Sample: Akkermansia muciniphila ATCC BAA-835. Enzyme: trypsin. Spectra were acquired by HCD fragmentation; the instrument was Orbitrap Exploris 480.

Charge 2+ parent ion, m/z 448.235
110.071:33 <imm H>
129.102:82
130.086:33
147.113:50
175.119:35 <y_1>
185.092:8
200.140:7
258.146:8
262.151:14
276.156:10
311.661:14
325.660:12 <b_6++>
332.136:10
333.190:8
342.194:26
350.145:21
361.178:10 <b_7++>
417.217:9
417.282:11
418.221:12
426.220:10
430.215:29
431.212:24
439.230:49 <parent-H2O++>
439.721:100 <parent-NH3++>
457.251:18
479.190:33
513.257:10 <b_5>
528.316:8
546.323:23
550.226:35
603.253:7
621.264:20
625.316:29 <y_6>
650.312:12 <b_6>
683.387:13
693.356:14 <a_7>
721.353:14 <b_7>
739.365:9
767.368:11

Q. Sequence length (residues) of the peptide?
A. 8 residues long.

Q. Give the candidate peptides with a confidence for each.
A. NRGNAHAR - 0.98

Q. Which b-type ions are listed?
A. b5, b6 and b7.

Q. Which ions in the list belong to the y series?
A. y1 and y6.